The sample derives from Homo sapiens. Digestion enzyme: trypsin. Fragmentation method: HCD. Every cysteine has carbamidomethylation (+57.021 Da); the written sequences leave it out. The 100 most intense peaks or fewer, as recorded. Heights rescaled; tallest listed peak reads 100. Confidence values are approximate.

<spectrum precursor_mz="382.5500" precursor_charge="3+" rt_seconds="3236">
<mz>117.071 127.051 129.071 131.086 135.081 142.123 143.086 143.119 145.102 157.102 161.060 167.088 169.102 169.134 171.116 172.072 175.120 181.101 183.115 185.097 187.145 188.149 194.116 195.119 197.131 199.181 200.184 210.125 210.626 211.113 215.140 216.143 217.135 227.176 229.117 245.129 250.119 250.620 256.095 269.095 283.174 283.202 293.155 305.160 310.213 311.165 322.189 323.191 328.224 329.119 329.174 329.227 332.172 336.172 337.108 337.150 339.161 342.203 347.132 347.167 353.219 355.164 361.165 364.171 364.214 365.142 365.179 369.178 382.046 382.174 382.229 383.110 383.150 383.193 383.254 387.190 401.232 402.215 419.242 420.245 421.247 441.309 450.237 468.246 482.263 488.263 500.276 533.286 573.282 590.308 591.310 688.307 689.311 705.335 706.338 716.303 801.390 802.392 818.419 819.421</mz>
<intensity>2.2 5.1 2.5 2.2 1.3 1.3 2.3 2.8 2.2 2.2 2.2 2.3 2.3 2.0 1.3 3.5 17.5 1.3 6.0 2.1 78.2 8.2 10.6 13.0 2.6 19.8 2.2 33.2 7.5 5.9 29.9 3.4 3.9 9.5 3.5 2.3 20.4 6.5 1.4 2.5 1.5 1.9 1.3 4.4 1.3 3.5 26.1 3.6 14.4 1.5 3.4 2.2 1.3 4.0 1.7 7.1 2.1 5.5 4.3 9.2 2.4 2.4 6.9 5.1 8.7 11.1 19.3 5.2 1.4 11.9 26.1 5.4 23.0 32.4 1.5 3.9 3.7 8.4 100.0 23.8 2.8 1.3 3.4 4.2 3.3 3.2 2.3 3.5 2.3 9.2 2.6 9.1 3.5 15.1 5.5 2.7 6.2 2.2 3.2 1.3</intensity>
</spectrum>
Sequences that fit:
  TLLLDGNPFR	secure
Formula: C52H84N14O15
Theoretical neutral mass: 1144.6241 Da
Mass error: +3.6 ppm
From protein: Leucine-rich repeat-containing protein 40 (LRRC40, Q9H9A6)
Protein positions: 569-578
Measured neutral mass: 1144.628 Da
Peak identities: GN internal (172.072), y1 (175.120), a2 (187.145), a2 isotope (188.149), b2-H2O (197.131), LL-CO internal (199.181), LL-CO internal isotope (200.184), y3^2 (210.125), y3^2 isotope (210.626), b2 (215.140), b2 isotope (216.143), PF-CO internal (217.135), LL internal (227.176), LD internal (229.117), PF internal (245.129), y2-NH3 (305.160), b3-H2O (310.213), y2 (322.189), y2 isotope (323.191), b3 (328.224), b3 isotope (329.227), LLD internal (342.203), y3-H2O (401.232), y3-NH3 (402.215), y3 (419.242), y3 isotope (420.245), y3 2nd isotope (421.247), b4 (441.309), y4 (533.286), y5-NH3 (573.282), y5 (590.308), y5 isotope (591.310), y6-NH3 (688.307), y6-NH3 isotope (689.311), y6 (705.335), y6 isotope (706.338), y7-NH3 (801.390), y7-NH3 isotope (802.392), y7 (818.419), y7 isotope (819.421)